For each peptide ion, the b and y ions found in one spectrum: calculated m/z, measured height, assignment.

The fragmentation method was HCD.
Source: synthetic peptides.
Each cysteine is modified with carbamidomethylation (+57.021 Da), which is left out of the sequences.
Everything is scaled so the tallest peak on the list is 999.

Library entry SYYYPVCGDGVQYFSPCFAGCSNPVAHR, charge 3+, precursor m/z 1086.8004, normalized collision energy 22
<peaks>
- (251.103,77) b2
- (414.166,369) b3
- (499.235,11) y9++
- (534.754,9) y10++
- (577.229,151) b4
- (674.282,9) b5
- (736.830,84) y13++
- (773.350,28) b6
- (780.346,61) y14++
- (853.880,26) y15++
- (933.381,29) b7
- (935.412,15) y16++
- (997.463,7) y9
- (999.441,51) y17++
- (1068.500,12) y10
- (1077.486,119) y19++
- (1134.999,12) y20++
- (1163.510,102) y21++
- (1243.525,114) y22++
- (1293.060,38) y23++
- (1341.586,999) y24++
- (1389.578,11) b12
- (1423.118,122) y25++
- (1472.652,8) y13
- (1504.649,28) y26++
</peaks>

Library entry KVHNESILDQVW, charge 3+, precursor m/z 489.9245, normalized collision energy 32
<peaks>
- (205.097,999) y1
- (304.166,121) y2
- (348.177,57) b6++
- (365.230,85) b3
- (404.719,236) b7++
- (461.261,266) b8++
- (518.775,569) b9++
- (582.804,129) b10++
- (608.315,65) b5
- (632.338,30) b11++
- (695.347,165) b6
- (808.431,403) b7
- (921.515,213) b8
- (1036.542,335) b9
- (1164.601,195) b10
</peaks>

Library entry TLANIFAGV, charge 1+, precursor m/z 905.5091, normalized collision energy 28
<peaks>
- (175.108,35) y2
- (215.139,262) b2
- (246.145,63) y3
- (286.176,159) b3
- (393.213,187) y4
- (400.219,961) b4
- (506.297,91) y5
- (513.303,999) b5
- (620.340,33) y6
- (660.372,317) b6
- (691.377,24) y7
- (731.409,285) b7
- (788.430,99) b8
</peaks>

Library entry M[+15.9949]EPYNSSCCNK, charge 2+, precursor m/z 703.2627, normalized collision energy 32
<peaks>
- (147.113,35) y1
- (261.156,56) y2
- (277.085,337) b2
- (374.138,47) b3
- (421.186,95) y3
- (516.697,18) y8++
- (537.201,15) b4
- (565.224,636) y9++
- (581.217,120) y4
- (651.244,21) b5
- (668.249,181) y5
- (738.276,21) b6
- (755.281,312) y6
- (869.324,484) y7
- (985.339,13) b8
- (1032.387,234) y8
- (1129.440,999) y9
- (1258.483,26) y10
</peaks>

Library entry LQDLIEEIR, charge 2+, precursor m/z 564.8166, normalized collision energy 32
<peaks>
- (175.119,118) y1
- (242.150,480) b2
- (288.203,250) y2
- (330.190,15) y5++
- (357.177,430) b3
- (386.732,5) y6++
- (417.246,130) y3
- (470.261,64) b4
- (508.275,21) y8++
- (546.288,383) y4
- (583.345,5) b5
- (659.372,359) y5
- (712.388,1) b6
- (772.456,260) y6
- (841.430,1) b7
- (887.483,999) y7
- (954.514,1) b8
- (1015.542,68) y8
</peaks>

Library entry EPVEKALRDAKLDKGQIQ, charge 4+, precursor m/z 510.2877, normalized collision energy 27
<peaks>
- (147.076,999) y1
- (227.103,11) b2
- (260.160,119) y2
- (401.227,26) y7++
- (462.268,937) y12+++
- (462.269,937) b8++
- (485.947,40) y13+++
- (500.793,176) y9++
- (519.783,20) b9++
- (528.646,60) y14+++
- (550.977,94) b15+++
- (555.301,20) b10++
- (571.660,90) y15+++
- (573.336,90) y5
- (593.664,25) b16+++
- (604.683,197) y16+++
- (619.349,164) b11++
- (631.358,187) b17+++
- (637.034,83) y17+++
- (688.362,96) y6
- (728.418,16) y13++
- (801.446,48) y7
</peaks>

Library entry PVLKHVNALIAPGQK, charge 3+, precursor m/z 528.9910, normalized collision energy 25
<peaks>
- (147.113,220) y1
- (197.128,339) b2
- (337.721,111) b6++
- (394.742,166) b7++
- (429.246,526) y4
- (430.261,538) b8++
- (486.803,999) b9++
- (500.283,570) y5
- (543.345,430) b10++
- (574.333,195) y11++
- (578.864,217) b11++
- (613.367,674) y6
- (638.380,147) y12++
- (694.922,893) y13++
- (726.451,212) y7
- (797.488,129) y8
- (911.531,112) y9
</peaks>

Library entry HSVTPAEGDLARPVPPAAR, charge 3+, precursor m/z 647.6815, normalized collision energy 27
<peaks>
- (175.119,85) y1
- (225.098,424) b2
- (324.167,138) b3
- (425.214,160) b4
- (524.325,298) y10++
- (610.349,105) y12++
- (617.812,62) b12++
- (707.420,78) y7
- (710.389,47) y14++
- (715.873,32) b14++
- (722.347,40) b7
- (758.915,821) y15++
- (809.439,629) y16++
- (848.444,30) b17++
- (858.973,865) y17++
- (883.963,46) b18++
- (894.395,70) b9
- (902.489,999) y18++
</peaks>

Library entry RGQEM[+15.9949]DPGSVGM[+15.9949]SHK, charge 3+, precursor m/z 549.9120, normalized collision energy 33
<peaks>
- (147.113,71) y1
- (284.172,46) y2
- (309.637,134) b5++
- (337.668,56) y6++
- (342.188,116) b3
- (367.150,165) b6++
- (371.204,56) y3
- (381.184,58) y7++
- (415.677,34) b7++
- (444.187,54) b8++
- (458.221,680) y9++
- (471.231,270) b4
- (487.703,48) b9++
- (575.261,508) y5
- (618.266,136) b5
- (674.329,177) y6
- (733.293,999) b6
- (761.361,202) y7
- (818.383,255) y8
- (887.368,100) b8
- (915.435,205) y9
- (974.400,135) b9
- (1030.462,39) y10
</peaks>

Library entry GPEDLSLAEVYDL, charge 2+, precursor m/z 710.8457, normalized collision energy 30
<peaks>
- (132.102,497) y1
- (155.081,118) b2
- (247.129,999) y2
- (284.124,140) b3
- (399.151,364) b4
- (410.192,388) y3
- (509.261,85) y4
- (512.235,273) b5
- (599.267,74) b6
- (712.351,163) b7
- (783.388,184) b8
- (912.431,345) b9
- (1011.499,185) b10
</peaks>